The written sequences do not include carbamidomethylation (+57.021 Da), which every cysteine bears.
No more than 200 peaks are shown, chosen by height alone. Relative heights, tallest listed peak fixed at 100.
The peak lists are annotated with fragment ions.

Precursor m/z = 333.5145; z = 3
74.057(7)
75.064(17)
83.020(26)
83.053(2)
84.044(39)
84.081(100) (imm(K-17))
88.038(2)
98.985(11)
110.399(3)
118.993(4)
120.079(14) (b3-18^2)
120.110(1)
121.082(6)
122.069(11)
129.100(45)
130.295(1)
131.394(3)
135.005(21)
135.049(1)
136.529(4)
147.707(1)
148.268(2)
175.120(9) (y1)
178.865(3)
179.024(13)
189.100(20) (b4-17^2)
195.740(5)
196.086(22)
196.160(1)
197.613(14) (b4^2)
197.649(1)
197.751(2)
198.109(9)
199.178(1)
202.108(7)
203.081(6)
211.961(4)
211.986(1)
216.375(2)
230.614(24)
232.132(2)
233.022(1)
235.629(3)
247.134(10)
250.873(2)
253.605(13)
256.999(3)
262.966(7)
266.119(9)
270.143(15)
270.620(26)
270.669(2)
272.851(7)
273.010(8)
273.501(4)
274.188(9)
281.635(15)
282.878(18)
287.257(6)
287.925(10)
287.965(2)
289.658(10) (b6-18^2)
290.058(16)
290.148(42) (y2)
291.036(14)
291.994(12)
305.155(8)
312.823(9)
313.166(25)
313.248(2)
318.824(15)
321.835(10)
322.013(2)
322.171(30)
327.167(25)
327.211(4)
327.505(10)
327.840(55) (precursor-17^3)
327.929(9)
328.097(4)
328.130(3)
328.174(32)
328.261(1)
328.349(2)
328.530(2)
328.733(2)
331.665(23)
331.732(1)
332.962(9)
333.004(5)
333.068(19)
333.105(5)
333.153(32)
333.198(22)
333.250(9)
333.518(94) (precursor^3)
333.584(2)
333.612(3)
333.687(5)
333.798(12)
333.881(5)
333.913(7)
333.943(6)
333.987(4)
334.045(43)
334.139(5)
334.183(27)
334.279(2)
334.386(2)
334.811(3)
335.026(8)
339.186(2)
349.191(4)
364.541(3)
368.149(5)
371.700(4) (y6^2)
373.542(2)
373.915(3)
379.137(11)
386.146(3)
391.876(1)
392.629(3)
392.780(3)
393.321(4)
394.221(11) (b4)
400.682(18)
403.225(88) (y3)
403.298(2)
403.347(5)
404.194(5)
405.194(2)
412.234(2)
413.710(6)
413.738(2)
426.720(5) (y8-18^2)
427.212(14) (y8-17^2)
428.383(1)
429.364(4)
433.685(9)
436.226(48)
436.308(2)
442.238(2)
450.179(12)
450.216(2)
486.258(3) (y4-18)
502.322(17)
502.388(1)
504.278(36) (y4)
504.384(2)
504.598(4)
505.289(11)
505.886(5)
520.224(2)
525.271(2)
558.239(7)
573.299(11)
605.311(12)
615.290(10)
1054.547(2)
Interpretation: KAGHTTIDR, probable
Mods: none
Error: -8.8 ppm
Share of listed intensity explained: 30%
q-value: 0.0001
Protein match: Small ribosomal subunit protein uS3 (rps3P, I3R7Q3)
Residues: 111-119
Order not fixed by the main ion series: K1-G3

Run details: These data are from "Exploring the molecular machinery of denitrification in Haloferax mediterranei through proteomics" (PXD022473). Sample organism: Haloferax mediterranei ATCC 33500. The sample: strain: R-4 (ATCC 33500); material: membrane fraction (detergent micelles); genotype: wild type; treatment: anaerobic with 50 mM nitrate (denitrifying); time: 6 days anaerobic incubation; medium: 20% salt water with 0.5% yeast extract; extract: Triton X-100 solubilised membrane proteins; method: reversed-phase peptide LC, positive ESI QTOF, Auto MS/MS. Enzyme: trypsin. Fragment ions were generated by CID.